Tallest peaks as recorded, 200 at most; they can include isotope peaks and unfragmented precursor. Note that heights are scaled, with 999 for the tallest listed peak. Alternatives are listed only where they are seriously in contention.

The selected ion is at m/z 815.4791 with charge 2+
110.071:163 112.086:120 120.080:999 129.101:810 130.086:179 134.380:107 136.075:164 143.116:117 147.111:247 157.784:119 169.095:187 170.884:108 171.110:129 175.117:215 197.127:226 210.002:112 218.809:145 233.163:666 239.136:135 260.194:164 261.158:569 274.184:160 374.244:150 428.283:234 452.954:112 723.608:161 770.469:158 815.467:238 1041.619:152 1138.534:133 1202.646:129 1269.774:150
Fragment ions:
| m/z | ion |
|---|---|
| 120.08 | immonium F |
| 129.10 | y1-H2O |
| 130.09 | y1-NH3 |
| 147.11 | y1 |
| 169.10 | int. PA |
| 197.13 | int. VP |
| 233.16 | a2 |
| 260.19 | y2 |
| 261.16 | b2 |
| 374.24 | b3 |
| 428.28 | y4 |
| 770.47 | y7 |
| 1041.62 | y10 |
Potential peptides:
  FLLSQSALKDVPAIK, probability 99%
Modifications: none
Explained intensity: 64%
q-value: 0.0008
Source protein: Lipoprotein (SCO0996, Q9EX42)
Residues: 298-312
Species: Streptomyces coelicolor
Order not fixed by the main ion series: F1-L2, S4-Q5, S6-L8, K9-V11, P12-A13

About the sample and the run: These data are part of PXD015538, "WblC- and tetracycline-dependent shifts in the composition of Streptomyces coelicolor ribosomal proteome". The sample was obtained from Streptomyces coelicolor A3(2). Sample details: strain: A3(2); material: 70S ribosome fraction; genotype: wild type; treatment: untreated. The proteins had been digested by trypsin. Fragment spectra were generated by HCD and measured on Q Exactive.